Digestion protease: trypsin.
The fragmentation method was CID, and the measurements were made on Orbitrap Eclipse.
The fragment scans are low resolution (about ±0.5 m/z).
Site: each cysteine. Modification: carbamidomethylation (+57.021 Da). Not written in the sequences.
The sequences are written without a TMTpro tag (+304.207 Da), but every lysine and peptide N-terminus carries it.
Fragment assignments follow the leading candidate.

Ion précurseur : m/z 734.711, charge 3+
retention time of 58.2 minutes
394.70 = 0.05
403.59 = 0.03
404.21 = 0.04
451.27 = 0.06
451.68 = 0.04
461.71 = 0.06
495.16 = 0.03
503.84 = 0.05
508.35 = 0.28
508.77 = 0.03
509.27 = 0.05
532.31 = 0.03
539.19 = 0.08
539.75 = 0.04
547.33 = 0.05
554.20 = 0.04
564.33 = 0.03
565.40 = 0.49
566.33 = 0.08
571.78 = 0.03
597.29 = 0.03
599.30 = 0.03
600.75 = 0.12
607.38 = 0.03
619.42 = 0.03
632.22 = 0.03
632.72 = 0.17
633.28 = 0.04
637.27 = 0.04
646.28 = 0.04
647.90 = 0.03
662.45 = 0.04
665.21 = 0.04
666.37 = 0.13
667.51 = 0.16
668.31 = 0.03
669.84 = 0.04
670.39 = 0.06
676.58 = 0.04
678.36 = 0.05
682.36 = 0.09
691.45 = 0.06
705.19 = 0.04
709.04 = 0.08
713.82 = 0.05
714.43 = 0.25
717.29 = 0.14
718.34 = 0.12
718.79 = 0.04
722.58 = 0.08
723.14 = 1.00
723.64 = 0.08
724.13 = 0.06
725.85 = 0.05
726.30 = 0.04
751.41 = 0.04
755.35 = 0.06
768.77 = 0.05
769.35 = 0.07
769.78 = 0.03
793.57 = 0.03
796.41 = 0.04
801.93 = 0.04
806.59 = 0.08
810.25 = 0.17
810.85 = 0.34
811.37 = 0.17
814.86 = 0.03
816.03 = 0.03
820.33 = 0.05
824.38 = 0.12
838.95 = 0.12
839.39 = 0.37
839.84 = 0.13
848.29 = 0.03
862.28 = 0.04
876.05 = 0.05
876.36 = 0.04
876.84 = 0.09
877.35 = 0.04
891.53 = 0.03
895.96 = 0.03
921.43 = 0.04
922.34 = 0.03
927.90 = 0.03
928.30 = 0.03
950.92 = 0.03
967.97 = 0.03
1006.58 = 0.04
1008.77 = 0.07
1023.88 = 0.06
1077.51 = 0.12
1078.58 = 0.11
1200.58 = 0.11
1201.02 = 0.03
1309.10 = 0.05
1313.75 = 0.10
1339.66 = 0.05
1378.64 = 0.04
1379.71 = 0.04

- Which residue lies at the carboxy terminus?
  K, that is, lysine.

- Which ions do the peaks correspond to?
  451.27 is y1 +K, 508.35 is y2 +G, 565.40 is y3 +G, 666.37 is y4 +T, 824.38 is y6 +GT, 532.31 is b2 +QV, 891.53 is b5 +EET, 1077.51 is b7 +DA, 632.72 is b8++ +W, 1378.64 is b9 +D, 547.33 is y3-H2O, 810.85 is b12-H2O++, 838.95 is b13-H2O++, 876.84 is b14++ or y14-NH3++, 566.33 is y3 isotope, 1379.71 is b9 isotope

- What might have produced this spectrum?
  QVEETDAWDGTTGGK
P(correct): 99%
Other contenders: nothing close

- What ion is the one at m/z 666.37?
  Peak at m/z 666.37, assigned y4: the last 4 residues (TGGK), charge 1+.